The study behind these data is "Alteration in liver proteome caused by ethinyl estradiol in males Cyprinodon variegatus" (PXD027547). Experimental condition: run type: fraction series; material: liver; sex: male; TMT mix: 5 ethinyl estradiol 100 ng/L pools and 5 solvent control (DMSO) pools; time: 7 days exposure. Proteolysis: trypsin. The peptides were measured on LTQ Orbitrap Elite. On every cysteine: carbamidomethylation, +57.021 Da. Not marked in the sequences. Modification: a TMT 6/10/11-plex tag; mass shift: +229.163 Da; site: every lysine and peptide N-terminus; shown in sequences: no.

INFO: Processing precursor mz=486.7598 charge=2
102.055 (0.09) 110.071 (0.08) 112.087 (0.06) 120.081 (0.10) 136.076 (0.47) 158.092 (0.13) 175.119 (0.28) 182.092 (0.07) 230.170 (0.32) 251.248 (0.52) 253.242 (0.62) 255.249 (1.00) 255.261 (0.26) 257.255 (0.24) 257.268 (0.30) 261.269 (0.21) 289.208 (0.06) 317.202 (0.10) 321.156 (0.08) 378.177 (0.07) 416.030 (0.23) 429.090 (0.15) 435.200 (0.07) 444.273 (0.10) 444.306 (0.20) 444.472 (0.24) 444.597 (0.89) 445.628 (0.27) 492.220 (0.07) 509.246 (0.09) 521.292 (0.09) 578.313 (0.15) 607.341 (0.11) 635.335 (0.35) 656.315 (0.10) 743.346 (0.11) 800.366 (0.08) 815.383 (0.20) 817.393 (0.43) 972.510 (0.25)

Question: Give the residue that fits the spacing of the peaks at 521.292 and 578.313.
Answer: The separation is 57.021, consistent with glycine (G) at residue mass 57.021.

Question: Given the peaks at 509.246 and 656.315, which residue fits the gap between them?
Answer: Spacing 147.069 -> phenylalanine (F), residue mass 147.068.

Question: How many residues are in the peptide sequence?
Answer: Residues: 7.

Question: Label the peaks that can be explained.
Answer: 112.087 is immonium R-17, 120.081 is immonium F, 136.076 is immonium Y, 158.092 is y1-17, 175.119 is y1, 230.170 is intact tag, 289.208 is a1, 317.202 is b1, 321.156 is y2-17, 378.177 is y3-17, 435.200 is y4-17, 492.220 is y5-17, 509.246 is y5, 521.292 is b3, 578.313 is b4, 607.341 is a5, 635.335 is b5, 656.315 is y6, 972.510 is precursor

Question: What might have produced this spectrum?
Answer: SFGGGYR
Match probability: 99%